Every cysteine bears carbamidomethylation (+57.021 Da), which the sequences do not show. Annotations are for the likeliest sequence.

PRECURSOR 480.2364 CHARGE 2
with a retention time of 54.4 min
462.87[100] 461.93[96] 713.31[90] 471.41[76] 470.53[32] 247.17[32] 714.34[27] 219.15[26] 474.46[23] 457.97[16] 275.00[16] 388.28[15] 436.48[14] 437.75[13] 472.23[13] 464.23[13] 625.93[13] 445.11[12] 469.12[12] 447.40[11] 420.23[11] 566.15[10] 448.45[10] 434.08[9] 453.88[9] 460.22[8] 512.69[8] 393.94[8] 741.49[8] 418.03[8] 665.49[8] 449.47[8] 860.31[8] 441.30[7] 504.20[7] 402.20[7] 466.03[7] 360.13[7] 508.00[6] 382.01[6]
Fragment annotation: y4 (566.15), y5 (713.31), y6 (860.31), b2 (247.17), a2 (219.15), parent-H2O(2+) (471.41), y5+i (714.34)
Call: VFFDLM(diox)R - 0.85
Mods: dioxidation on M6
Molecular formula: C44H66N10O12S
Intensity explained: 33%
Backbone bonds with an ion: 3 of 6
Residues the ladder does not order: D4-R7

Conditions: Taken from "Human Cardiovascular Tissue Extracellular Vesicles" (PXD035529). Sample details: organism: Homo sapiens; material: aortic valve tissue extracellular vesicles. Proteolysis was carried out with trypsin. Setup: Orbitrap Fusion Lumos, CID. Low-resolution MS/MS; allow 0.5 m/z on fragment masses.